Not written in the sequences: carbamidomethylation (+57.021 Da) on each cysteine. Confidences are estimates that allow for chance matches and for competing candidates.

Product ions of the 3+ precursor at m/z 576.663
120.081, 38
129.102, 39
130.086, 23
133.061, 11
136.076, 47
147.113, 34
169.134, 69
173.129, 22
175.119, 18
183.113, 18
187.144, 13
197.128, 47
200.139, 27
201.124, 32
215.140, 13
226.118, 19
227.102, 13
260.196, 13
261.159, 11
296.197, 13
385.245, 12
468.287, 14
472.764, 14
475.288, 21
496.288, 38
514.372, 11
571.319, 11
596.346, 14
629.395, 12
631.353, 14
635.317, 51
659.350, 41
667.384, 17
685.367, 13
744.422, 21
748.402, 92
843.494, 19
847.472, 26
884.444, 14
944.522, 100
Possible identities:
1) VTLAQTAVPVLCGSALK: very high, 99%
Share of listed intensity explained: 62%
Bonds covered: 9 of 16
Protein match: Ribosome-releasing factor 2, mitochondrial (GFM2, Q969S9)
Residues the ladder does not order: V1-T2, L3-A4, Q5-V8, G13-A15
Peaks accounted for: y1 147.113, y2 260.196, y5 475.288, y6 635.317, y7 748.402, y8 847.472, y9 944.522, y9++ 472.764, b2 201.124, b4 385.245, y1-H2O 129.102, y1-NH3 130.086, b2-H2O 183.113, b3-H2O 296.197, b6-H2O 596.346, a2 173.129, internal VP-CO 169.134, internal TL-CO 187.144, internal VP 197.128, internal TL 215.140
Looks chimeric with: RLPEYPQVDDLLLR (3+, m/z 576.32): y1 175.119, b4 496.288, y4 514.372, y5 629.395, b5 659.350, y6 744.422, y7 843.494

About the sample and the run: The sample was obtained from Homo sapiens. Sample details: material: cell line; strain: COV318. Enzyme used for proteolysis: trypsin. Fragment ions were generated by HCD.